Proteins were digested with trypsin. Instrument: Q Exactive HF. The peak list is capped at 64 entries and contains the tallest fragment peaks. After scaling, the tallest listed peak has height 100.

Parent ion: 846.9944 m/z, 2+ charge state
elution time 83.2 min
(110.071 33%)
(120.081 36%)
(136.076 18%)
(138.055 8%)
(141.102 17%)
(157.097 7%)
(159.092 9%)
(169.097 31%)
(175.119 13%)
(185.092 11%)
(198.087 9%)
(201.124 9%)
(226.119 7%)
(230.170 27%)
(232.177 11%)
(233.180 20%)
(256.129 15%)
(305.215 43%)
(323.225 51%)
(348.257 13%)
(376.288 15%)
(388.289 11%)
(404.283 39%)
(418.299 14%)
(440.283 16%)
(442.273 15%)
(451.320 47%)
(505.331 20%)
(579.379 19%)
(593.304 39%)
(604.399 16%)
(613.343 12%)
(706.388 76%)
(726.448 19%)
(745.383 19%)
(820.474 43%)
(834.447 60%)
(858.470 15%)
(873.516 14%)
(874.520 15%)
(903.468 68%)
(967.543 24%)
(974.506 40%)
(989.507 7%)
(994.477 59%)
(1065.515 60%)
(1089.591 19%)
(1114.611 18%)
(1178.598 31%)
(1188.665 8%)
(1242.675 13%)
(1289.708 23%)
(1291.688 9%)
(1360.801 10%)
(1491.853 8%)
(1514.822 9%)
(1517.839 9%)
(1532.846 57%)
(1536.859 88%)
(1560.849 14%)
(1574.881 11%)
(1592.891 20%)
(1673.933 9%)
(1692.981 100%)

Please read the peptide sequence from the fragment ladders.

Precursor m/z 846.9944, charge 2+, neutral mass 1691.974 Da.

Series: y; read from: C-terminus; start: water plus a proton (19.018):
y1 451.320: +432.302 = K(+304.21)
y2 579.379: +128.059 = Q
y3 726.448: +147.069 = F
y4 873.516: +147.068 = F
y6 1089.591: +216.075 = tentatively D + T, or E + S, order unknown
y7 1188.665: +99.074 = V
y8 1289.708: +101.043 = T
What is left from the last y ion to MH+: 403.27 = V with the terminal +304.21

Starting from a proton (1.007), the b series reads from the N-terminus:
b1 404.283: +403.276 = V with the terminal +304.21
b2 505.331: +101.048 = T
b3 604.399: +99.068 = V
b5 820.474: +216.075 = tentatively D + T, or E + S, order unknown
b6 967.543: +147.069 = F
b7 1114.611: +147.068 = F
b8 1242.675: +128.064 = Q
(MH+ - H2O) less the final b ion: 432.30 = K(+304.21)

Together the steps give (tmtpro)-VTV[gap 216.075]FFQK(tmtpro), with each open stretch written as its mass.

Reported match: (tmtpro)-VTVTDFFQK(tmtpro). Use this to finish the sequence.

The gap of 216.075 is TD, calculated 216.075.
Peptide mass: 1691.974 Da (calculated).

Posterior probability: 99%
Ions assigned:
120.081 imm F
305.215 intact tag
376.288 a(1)+
404.283 b(1)+
451.320 y(1)+
505.331 b(2)+
579.379 y(2)+
604.399 b(3)+
726.448 y(3)+
820.474 b(5)+
873.516 y(4)+
874.520 y(4)+ iso1
967.543 b(6)+
1089.591 y(6)+
1114.611 b(7)+
1188.665 y(7)+
1242.675 b(8)+
1289.708 y(8)+
1692.981 p+